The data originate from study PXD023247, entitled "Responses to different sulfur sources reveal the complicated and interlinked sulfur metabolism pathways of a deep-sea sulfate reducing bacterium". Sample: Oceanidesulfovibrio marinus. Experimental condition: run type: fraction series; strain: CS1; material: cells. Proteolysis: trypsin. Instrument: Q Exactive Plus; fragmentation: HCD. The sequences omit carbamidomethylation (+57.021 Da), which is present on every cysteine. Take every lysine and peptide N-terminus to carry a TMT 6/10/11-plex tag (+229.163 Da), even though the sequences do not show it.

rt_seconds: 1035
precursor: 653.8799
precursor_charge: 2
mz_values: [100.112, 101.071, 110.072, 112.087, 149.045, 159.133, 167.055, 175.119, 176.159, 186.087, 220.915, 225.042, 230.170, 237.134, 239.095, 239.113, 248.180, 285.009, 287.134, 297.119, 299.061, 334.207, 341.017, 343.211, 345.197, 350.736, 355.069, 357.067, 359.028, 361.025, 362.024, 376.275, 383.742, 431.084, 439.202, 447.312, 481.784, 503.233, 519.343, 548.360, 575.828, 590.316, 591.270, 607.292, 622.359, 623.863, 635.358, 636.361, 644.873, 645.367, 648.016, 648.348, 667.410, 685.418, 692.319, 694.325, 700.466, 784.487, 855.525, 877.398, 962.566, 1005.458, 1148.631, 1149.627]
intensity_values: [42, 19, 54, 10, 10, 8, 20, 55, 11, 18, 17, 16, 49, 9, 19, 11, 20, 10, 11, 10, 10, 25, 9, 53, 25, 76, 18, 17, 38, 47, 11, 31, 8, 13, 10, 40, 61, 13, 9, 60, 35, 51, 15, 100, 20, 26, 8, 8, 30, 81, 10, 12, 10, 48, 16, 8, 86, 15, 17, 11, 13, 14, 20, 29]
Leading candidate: DFDKPAR (fair)
Ions assigned: 112.087 [immonium R-NH3] | 175.119 [y1] | 230.170 [tag ion] | 343.211 [y3] | 345.197 [b1] | 350.736 [y4 2+] | 481.784 [y6 2+] | 607.292 [b3] | 644.873 [p-H2O 2+] | 645.367 [p-NH3 2+] | 700.466 [y4] | 962.566 [y6]